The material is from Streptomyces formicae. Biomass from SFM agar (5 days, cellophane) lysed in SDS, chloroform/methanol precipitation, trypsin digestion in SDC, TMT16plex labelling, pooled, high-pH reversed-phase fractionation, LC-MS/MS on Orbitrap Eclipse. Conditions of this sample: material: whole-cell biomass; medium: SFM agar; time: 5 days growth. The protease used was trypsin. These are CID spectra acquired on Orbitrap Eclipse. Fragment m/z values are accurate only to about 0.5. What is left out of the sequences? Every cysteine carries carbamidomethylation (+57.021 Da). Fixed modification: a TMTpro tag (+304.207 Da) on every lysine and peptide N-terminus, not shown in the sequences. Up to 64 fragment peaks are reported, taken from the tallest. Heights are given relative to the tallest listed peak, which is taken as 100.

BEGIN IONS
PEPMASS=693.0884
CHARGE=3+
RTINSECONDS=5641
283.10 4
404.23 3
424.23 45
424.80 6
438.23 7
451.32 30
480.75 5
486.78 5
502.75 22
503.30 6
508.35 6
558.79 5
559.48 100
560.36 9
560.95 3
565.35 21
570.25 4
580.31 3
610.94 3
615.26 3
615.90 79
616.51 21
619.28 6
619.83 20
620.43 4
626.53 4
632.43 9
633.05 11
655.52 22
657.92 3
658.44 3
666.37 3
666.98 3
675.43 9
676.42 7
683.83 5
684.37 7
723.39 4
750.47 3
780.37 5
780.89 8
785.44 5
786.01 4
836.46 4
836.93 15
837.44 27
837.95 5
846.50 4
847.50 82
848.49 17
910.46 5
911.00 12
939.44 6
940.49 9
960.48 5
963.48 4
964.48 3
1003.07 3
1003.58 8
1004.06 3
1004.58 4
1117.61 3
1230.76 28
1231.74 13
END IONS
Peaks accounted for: 451.32 is y1 +K; 508.35 is y2 +G; 565.35 is y3 +G; 847.50 is y6 +PGQ; 424.23 is y6++; 960.48 is y7 +L; 480.75 is y7++; 658.44 is y10++ +LEL; 502.75 is b7++; 1117.61 is b8 +L; 559.48 is b8++; 1230.76 is b9 +L; 615.90 is b9++; 785.44 is b13++; 675.43 is y4-H2O; 655.52 is b10-H2O++; 848.49 is y6 M+1; 1231.74 is b9 M+1
Sequence: SSVALLELLPGQGGK 99%
PTMs: only the fixed ones; Elemental formula: C81[13C]14H163N19[15N]4O27; Calculated mass: 2076.2440 Da; Precursor error: -0.3 ppm; Bond coverage: 7 of 14; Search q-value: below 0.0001; From protein: BPP domain-containing protein (KY5_6574, A0A291QJ39); Protein positions: 209-223; Neutral mass: 2076.243 Da